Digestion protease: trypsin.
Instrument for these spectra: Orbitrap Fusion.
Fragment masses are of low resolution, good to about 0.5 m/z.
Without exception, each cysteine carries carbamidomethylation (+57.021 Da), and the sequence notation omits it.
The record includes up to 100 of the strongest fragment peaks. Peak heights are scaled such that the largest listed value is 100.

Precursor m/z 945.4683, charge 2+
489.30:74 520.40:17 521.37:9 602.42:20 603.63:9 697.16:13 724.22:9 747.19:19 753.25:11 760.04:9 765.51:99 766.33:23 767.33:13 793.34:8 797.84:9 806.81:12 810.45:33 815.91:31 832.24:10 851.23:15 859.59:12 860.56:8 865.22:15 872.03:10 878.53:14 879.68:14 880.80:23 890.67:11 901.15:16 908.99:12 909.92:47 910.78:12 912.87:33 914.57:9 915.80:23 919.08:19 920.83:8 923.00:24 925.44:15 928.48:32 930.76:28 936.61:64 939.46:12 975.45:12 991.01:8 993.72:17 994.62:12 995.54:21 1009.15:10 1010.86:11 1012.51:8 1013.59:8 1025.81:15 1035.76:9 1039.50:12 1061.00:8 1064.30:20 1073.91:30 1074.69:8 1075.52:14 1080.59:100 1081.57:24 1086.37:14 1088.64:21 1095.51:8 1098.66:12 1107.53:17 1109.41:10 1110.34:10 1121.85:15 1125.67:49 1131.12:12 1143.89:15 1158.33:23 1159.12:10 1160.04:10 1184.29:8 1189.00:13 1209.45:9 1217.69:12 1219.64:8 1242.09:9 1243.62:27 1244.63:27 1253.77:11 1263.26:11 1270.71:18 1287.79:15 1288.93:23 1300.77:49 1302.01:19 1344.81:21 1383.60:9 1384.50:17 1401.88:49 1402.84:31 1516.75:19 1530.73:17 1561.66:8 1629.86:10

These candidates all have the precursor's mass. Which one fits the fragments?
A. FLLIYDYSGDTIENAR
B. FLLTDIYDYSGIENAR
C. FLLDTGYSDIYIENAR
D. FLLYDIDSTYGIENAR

(C)
Series b and y, matched ions: 11 for A, 10 for B, 17 for C and 13 for D.

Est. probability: 99%
Peak identities: 489.30 is y4+ or b4+, 602.42 is y5+, 765.51 is y6+, 766.33 is y6+ isotope, 793.34 is b7-NH3+, 810.45 is b7+, 872.03 is y15++, 878.53 is y7+, 936.61 is p-H2O++, 993.72 is y8+, 1012.51 is b9+, 1080.59 is y9+, 1081.57 is y9+ isotope, 1125.67 is b10+, 1243.62 is y10+, 1270.71 is b11-H2O+, 1300.77 is y11+, 1401.88 is y12+ or b12+, 1516.75 is y13+, 1530.73 is b13+, 1629.86 is y14+